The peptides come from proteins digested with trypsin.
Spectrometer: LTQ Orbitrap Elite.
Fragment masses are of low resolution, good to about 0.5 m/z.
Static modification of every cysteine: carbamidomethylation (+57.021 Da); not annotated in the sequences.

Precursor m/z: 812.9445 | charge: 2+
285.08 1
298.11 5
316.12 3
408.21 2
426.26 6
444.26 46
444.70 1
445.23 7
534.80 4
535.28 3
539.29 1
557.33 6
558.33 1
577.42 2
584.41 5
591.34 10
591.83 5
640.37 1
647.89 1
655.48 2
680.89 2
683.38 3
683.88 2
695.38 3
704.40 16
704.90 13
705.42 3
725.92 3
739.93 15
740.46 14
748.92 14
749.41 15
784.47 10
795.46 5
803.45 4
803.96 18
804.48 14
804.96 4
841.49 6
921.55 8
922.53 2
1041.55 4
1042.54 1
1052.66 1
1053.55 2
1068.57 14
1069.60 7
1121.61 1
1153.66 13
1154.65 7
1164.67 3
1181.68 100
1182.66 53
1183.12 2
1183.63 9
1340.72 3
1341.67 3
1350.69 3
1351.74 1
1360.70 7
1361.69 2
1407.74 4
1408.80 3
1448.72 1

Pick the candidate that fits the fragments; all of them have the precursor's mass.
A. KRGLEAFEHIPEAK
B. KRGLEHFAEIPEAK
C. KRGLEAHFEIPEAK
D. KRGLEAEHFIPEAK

The answer is D.

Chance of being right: 99%
Assignments: {"y4-H2O": 426.26, "y4": 444.26, "b9(2+)": 534.80, "y5": 557.33, "y5 isotope": 558.33, "b5": 584.41, "b10(2+)": 591.34, "y6": 704.40, "b13(2+) or y13-H2O(2+)": 739.93, "y13(2+)": 748.92, "b7": 784.47, "precursor-H2O(2+)": 803.96, "y7": 841.49, "b8": 921.55, "b8 isotope": 922.53, "y9": 1041.55, "y9 isotope": 1042.54, "b9": 1068.57, "b9 isotope": 1069.60, "a10 or y10-NH3": 1153.66, "b10-NH3": 1164.67, "b10": 1181.68, "b10 isotope": 1182.66, "y12": 1340.72, "y12 isotope": 1341.67, "b12": 1407.74, "b12 isotope": 1408.80}